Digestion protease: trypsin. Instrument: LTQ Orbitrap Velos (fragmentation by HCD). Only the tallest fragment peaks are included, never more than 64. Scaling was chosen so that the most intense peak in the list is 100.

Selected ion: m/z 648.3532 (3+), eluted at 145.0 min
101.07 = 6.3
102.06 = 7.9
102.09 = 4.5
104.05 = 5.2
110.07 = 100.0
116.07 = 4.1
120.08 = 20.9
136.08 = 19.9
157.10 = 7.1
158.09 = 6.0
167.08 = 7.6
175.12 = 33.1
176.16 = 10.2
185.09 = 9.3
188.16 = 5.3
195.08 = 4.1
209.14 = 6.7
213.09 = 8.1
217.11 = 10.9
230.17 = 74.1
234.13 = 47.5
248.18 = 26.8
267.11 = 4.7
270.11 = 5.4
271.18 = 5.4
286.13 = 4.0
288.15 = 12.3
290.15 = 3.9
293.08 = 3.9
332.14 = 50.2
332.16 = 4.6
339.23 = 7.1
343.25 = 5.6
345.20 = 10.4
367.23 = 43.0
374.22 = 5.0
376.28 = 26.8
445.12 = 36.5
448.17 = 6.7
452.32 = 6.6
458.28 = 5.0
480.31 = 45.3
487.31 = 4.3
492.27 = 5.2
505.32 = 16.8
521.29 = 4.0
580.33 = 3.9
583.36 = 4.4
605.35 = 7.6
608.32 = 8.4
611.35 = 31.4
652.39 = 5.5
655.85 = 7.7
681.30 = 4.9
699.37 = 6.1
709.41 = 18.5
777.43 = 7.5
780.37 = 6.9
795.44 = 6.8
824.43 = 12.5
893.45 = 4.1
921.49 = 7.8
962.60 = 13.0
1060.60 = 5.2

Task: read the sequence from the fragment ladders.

At charge 3+, a precursor m/z of 648.3532 gives a neutral mass of 1942.038 Da.

y series, C-terminal end first, starting from the mass of water plus a proton (19.018):
y1 376.28: +357.26 = K(+229.16)
y2 505.32: +129.04 = E
y3 652.39: +147.07 = F
y4 709.41: +57.02 = G
y5 824.43: +115.02 = D
y6 921.49: +97.06 = P
End of the y ladder to MH+: 1021.56 = unidentified residues

Stepping through the b ions from the N-terminus, beginning from a proton (1.007):
b1 367.23: +366.22 = H with the terminal +229.16
b2 480.31: +113.08 = L/I
b3 611.35: +131.04 = M
b5 795.44: +184.09 = a gap, perhaps P + S

Between the cleavages of b 795.44 and y 921.49, by the precursor mass: 227.12 = a gap, perhaps A + R, or L/I + N, or Q + V

Partial sequence: [+229.1629]-HLM[184.09 Da][227.12 Da]PDGFEK[+229.1629]. Leu and Ile weigh the same, so both are written L.

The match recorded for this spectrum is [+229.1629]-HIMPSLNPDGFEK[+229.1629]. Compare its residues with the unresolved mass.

PS accounts for the 184.09 gap (calc. 184.085).
LN accounts for the 227.12 gap (calc. 227.127).
Its calculated mass is 1942.039 Da, and the precursor gives 1942.038.

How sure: 0.99
Peak identities:
- 102.06: E immonium
- 104.05: M immonium
- 110.07: H immonium
- 120.08: F immonium
- 157.10: int. PS-CO
- 167.08: int. PS-H2O
- 185.09: int. PS
- 213.09: int. PD
- 230.17: whole tag
- 270.11: int. PDG
- 339.23: a1
- 367.23: b1
- 376.28: y1
- 452.32: a2
- 480.31: b2
- 487.31: y2-H2O
- 505.32: y2
- 583.36: a3
- 611.35: b3
- 652.39: y3
- 709.41: y4
- 777.43: b5-H2O
- 795.44: b5
- 824.43: y5
- 921.49: y6